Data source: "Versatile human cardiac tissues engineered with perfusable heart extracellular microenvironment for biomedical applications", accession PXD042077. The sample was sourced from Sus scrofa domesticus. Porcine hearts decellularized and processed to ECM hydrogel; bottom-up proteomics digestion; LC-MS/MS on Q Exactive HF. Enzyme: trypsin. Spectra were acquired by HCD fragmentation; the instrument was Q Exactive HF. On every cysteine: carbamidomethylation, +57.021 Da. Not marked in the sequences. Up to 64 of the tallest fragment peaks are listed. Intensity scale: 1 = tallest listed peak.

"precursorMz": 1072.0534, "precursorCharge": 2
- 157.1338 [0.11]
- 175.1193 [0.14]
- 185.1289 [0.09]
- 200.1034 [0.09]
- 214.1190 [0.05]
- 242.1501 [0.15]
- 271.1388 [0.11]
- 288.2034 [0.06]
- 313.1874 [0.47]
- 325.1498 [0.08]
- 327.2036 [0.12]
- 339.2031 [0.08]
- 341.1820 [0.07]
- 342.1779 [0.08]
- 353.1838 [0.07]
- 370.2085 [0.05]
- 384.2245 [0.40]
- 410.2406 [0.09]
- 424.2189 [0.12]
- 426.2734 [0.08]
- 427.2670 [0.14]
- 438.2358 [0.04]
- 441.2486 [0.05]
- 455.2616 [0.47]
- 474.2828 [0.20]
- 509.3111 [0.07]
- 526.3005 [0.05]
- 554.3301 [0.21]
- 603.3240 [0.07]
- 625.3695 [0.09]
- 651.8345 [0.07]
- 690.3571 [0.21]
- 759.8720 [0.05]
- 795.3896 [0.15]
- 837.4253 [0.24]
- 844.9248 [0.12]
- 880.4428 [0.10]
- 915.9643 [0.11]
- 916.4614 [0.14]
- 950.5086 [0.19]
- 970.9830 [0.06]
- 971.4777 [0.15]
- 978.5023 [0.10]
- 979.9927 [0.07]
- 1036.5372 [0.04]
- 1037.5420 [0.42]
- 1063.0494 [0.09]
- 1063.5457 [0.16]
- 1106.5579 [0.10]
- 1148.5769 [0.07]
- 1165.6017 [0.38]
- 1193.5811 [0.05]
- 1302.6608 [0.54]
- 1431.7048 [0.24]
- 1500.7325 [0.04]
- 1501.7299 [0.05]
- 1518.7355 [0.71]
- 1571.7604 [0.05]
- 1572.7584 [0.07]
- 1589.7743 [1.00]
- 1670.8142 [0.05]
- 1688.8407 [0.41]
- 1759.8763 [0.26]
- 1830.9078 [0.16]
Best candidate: ALQAAVASEHQSLFSEWLR
Probability: 0.99
Mods: none
Molecular formula: C96H147N27O29
Calculated mass: 2142.0858 Da
Precursor error: +3.0 ppm
Intensity explained: 89%
Order taken from the database: none
What each peak is:
157.1338: a2+
175.1193: y1+
185.1289: b2+
200.1034: internal QA
242.1501: internal LQ
271.1388: internal QAA
288.2034: y2+
313.1874: b3+
370.2085: internal QAAV
384.2245: b4+
427.2670: a5+
438.2358: b5-NH3+
455.2616: b5+
474.2828: y3+
554.3301: b6+
603.3240: y4+
625.3695: b7+
651.8345: y10++
690.3571: y5+
759.8720: y12++
795.3896: y13++
837.4253: y6+
844.9248: y14++
880.4428: y15++
915.9643: y16++
916.4614: y16++ isotope
950.5086: y7+
970.9830: y17-H2O++
971.4777: y17-NH3++
978.5023: b10+
979.9927: y17++
1036.5372: y18++
1037.5420: y8+
1063.0494: parent-H2O++
1063.5457: parent-NH3++
1106.5579: b11+
1148.5769: y9-NH3+
1165.6017: y9+
1302.6608: y10+
1431.7048: y11+
1500.7325: y12-H2O+
1501.7299: y12-H2O+ isotope
1518.7355: y12+
1571.7604: y13-H2O+
1572.7584: y13-NH3+
1589.7743: y13+
1688.8407: y14+
1759.8763: y15+
1830.9078: y16+